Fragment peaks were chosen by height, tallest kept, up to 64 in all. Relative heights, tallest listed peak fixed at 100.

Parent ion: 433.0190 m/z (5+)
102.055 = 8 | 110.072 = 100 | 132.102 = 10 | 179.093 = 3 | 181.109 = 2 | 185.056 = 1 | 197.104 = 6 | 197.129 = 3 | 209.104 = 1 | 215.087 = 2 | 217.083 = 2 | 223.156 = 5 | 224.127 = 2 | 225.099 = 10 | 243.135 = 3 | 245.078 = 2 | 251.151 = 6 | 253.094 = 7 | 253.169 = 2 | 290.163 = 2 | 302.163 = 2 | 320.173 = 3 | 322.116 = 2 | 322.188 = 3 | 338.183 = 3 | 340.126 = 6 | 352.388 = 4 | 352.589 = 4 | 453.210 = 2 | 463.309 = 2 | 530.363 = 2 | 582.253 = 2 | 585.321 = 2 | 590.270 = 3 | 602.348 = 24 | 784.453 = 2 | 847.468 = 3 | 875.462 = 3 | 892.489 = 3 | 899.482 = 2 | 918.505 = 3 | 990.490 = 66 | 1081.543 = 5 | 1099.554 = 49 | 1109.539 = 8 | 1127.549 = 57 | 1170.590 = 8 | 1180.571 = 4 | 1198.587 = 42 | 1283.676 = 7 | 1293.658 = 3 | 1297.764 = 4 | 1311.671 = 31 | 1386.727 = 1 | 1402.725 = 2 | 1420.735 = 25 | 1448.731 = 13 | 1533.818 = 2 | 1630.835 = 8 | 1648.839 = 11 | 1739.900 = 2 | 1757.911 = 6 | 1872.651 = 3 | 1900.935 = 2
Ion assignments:
132.10	y1
602.35	b3
875.46	b5
990.49	b6
1127.55	b7
1198.59	b8
1311.67	b9
1448.73	b10
1648.84	b12
1900.94	b14
243.14	y2-H2O
582.25	y5-H2O
585.32	b3-NH3
1109.54	b7-H2O
1180.57	b8-H2O
1293.66	b9-H2O
1630.84	b12-H2O
847.47	a5
1099.55	a7
1170.59	a8
1283.68	a9
1420.74	a10
181.11	internal HA-CO
197.10	internal SH-CO
209.10	internal HA
217.08	internal TD
223.16	internal LH-CO
225.10	internal SH
245.08	internal DE
251.15	internal LH
253.09	internal DH
320.17	internal HIS-H2O
322.12	internal SHD-H2O
322.19	internal HAL
338.18	internal HIS
340.13	internal SHD
453.21	internal ISHD
102.06	imm. E
110.07	imm. H
Rank 1: (tmt)-RTDLC(cam)DHALHISHDEL
Conf.: high
PTMs: a TMT 6/10/11-plex tag on the N-terminus and carbamidomethylation on C5
Chemical formula: C88[13C]4H146N27[15N]O30S
Precursor mass error: +0.1 ppm
Bond coverage: 10 of 15
Source protein: Protein canopy homolog 2 (CNPY2, Q9Y2B0)
Residues: 167-182
Protein's organism: Homo sapiens
Stretches of unproven order: R1-D3, L4-C5, I11-S12, H13-D14

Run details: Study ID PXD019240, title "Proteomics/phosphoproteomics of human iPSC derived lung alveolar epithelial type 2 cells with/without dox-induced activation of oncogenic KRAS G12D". The sample originates from Homo sapiens. Conditions of this sample: strain: iPSC line with NKX2-1 GFP and SFTPC tdTomato reporters; material: iPSC-derived alveolar epithelial type 2 cells; genotype: doxycycline-inducible KRAS G12D in AAVS1; extract: whole proteome; tmt mix: doxycycline vs vehicle. The peptides come from proteins digested with trypsin. The measurements were made on Q Exactive HF-X. Fragment peaks have been charge-reduced to 1+ wherever their charge could be determined.